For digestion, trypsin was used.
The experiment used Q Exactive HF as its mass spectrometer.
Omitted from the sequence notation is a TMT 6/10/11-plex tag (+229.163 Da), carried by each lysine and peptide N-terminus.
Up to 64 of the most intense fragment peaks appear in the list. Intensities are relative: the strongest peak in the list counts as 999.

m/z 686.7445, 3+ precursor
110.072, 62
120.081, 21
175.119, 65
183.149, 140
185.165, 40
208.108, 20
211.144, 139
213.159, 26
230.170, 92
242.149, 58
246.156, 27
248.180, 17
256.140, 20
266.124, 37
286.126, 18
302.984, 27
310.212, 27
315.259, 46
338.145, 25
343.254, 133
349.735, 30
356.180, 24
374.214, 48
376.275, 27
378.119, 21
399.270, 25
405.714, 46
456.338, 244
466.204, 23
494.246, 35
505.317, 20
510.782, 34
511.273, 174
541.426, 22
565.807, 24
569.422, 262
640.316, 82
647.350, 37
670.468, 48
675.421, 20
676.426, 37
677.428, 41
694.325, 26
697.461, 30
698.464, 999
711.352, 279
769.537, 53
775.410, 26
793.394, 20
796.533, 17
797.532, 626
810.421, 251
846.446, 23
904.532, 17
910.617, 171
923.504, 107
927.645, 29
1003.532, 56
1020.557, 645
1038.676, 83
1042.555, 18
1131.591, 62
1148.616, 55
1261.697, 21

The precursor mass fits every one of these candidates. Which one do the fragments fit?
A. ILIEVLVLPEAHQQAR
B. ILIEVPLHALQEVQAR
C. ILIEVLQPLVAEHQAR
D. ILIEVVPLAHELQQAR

Which one? C, ILIEVLQPLVAEHQAR.

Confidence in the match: 99%
Peak identities: b4 at 698.464 | y9 at 1020.557 | b5 at 797.532 | y6 at 711.352 | b3 at 569.422 | y7 at 810.421 | b2 at 456.338 | y4 at 511.273 | b6 at 910.617 | internal PL-CO at 183.149 | internal PL at 211.144 | b1 at 343.254 | y8 at 923.504 | whole tag at 230.170 | b7 at 1038.676 | y5 at 640.316 | y1 at 175.119 | imm. H at 110.072 | y10-NH3 at 1131.591 | internal LQ at 242.149 | y9-NH3 at 1003.532 | y10 at 1148.616 | a5 at 769.537 | y3 at 374.214 | a4 at 670.468 | a1 at 315.259 | y7^2 at 405.714 | internal VL-CO at 185.165 | internal PLVAEH at 647.350 | internal HQ at 266.124 | y4-NH3 at 494.246 | y9^2 at 510.782 | y2 at 246.156 | internal PLV at 310.212 | y6-NH3 at 694.325 | internal VL at 213.159 | internal AEH at 338.145 | y6^2 at 356.180 | y10-H2O^2 at 565.807 | internal AEHQ at 466.204 | a3 at 541.426 | y11 at 1261.697 | y4^2 at 256.140 | y7-NH3 at 793.394